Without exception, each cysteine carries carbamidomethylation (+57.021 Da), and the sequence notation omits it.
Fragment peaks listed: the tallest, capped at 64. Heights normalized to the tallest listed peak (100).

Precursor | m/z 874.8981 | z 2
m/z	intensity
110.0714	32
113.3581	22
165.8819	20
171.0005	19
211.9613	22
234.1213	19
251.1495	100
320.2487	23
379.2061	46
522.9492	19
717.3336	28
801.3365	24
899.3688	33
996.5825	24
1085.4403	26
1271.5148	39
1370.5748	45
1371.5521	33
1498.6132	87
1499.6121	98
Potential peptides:
1. IHQVDAWYESEESR [probable]
Precursor error: +0.8 ppm
Taxon: Bacillus amyloliquefaciens
Fragment annotation:
110.0714	32	immonium H
113.3581	22	none
165.8819	20	none
171.0005	19	none
211.9613	22	none
234.1213	19	none
251.1495	100	b2
320.2487	23	none
379.2061	46	b3
522.9492	19	none
717.3336	28	none
801.3365	24	none
899.3688	33	y7
996.5825	24	none
1085.4403	26	y8
1271.5148	39	y10
1370.5748	45	y11
1371.5521	33	none
1498.6132	87	y12
1499.6121	98	y12 M+1

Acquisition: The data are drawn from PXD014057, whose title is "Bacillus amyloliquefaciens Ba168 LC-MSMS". The origin of the sample is Bacillus amyloliquefaciens. The sample: strain: Ba168 (CGMCC 6462); material: culture supernatant proteins; medium: inorganic nitrogen medium (glucose, ammonium sulfate); time: 72 h; extract: ammonium sulfate precipitate, tryptic digest. Enzyme used for proteolysis: trypsin. The instrument used was Q Exactive.